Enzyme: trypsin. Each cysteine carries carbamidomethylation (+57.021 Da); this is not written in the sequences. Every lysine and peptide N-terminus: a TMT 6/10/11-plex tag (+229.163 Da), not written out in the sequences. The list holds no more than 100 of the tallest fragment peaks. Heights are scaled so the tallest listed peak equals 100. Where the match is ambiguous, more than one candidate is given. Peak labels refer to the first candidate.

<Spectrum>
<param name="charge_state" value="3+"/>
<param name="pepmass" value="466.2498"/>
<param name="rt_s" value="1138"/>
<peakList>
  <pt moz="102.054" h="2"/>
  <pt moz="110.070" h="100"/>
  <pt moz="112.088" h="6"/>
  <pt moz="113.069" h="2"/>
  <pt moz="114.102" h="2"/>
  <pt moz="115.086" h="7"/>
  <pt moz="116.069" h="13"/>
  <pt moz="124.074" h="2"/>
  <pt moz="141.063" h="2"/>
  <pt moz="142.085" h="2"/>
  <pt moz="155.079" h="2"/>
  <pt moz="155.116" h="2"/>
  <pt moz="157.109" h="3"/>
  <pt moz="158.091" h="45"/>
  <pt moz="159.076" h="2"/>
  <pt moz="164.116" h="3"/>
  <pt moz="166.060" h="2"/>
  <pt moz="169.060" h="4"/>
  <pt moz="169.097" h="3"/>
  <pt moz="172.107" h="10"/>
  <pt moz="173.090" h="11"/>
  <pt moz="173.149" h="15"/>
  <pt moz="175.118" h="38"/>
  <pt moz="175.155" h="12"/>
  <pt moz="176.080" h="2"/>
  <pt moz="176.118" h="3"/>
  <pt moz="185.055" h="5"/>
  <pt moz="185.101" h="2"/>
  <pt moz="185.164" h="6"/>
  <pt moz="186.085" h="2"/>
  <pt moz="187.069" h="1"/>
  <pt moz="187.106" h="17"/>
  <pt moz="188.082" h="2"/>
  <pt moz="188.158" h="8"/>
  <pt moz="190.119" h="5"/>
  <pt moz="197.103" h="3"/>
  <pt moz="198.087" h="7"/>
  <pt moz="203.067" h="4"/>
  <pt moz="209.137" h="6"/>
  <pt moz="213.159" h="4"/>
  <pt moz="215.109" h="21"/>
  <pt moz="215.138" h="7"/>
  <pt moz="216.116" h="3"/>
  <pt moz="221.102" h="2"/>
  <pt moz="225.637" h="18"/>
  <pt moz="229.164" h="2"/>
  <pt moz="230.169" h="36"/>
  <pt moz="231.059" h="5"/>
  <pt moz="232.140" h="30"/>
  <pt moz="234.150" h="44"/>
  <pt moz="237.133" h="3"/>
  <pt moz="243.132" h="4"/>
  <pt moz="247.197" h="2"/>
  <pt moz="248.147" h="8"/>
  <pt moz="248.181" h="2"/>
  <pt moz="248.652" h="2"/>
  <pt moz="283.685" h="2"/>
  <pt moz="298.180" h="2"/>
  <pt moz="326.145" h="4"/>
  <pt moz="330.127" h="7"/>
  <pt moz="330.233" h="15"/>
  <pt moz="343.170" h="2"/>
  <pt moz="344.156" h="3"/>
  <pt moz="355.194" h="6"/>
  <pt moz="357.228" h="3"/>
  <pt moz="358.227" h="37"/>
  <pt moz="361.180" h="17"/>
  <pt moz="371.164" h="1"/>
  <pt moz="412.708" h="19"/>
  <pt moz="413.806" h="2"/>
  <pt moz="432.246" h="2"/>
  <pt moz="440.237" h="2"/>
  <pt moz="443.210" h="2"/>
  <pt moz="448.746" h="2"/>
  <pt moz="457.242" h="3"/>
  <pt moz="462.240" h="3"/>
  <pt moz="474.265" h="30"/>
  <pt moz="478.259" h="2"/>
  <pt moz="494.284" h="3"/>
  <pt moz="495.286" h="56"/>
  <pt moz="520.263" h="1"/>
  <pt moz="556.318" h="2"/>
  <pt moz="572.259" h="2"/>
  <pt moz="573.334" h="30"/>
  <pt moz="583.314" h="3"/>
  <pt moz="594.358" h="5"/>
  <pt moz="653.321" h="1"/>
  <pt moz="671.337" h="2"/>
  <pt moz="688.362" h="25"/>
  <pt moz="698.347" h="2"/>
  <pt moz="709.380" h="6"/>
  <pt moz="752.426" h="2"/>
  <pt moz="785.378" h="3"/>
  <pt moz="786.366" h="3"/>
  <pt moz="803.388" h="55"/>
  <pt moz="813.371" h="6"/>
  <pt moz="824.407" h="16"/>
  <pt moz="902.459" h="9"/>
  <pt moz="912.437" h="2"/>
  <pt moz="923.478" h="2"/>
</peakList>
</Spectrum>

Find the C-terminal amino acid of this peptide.
That is arginine (R).

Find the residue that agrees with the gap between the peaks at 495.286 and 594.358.
The peaks are 99.072 apart, matching valine (V) with residue mass 99.068.

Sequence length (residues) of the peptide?
10 residues long.

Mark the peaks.
- y1, 175.118
- y2, 232.140
- y3, 361.180
- y4, 474.265
- y5, 573.334
- y6, 688.362
- y7, 803.388
- y8, 902.459
- y9^2, 520.263
- b1, 358.227
- b2, 495.286
- b2^2, 248.147
- b3, 594.358
- b4, 709.380
- b4^2, 355.194
- b5, 824.407
- b5^2, 412.708
- b6, 923.478
- b6^2, 462.240
- y1-H2O, 157.109
- y1-NH3, 158.091
- y3-H2O, 343.170
- y3-NH3, 344.156
- y4-NH3, 457.242
- y6-NH3, 671.337
- y7-H2O, 785.378
- y7-NH3, 786.366
- b2-NH3, 478.259
- a1, 330.233
- EG-CO internal, 159.076
- EG-H2O internal, 169.060
- VL-CO internal, 185.164
- EG internal, 187.069
- DD-CO internal, 203.067
- HV-CO internal, 209.137
- VL internal, 213.159
- LE-CO internal, 215.138
- DD internal, 231.059
- HV internal, 237.133
- LE internal, 243.132
- VDD internal, 330.127
- DDVL internal, 443.210
- immonium E, 102.054
- immonium H, 110.070
- immonium R-NH3, 112.088
- whole tag, 230.169

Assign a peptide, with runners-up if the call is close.
QHVDDVLEGR
Certainty: almost certain
Other candidates: -

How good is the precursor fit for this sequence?
The error is -2.4 ppm, given a calculated m/z of 466.2509.

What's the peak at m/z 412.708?
It is b5^2 at m/z 412.708: the first 5 residues (QHVDD), charge 2+.

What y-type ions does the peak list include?
y1, y2, y3, y4, y5, y6, y7, y8 and y9.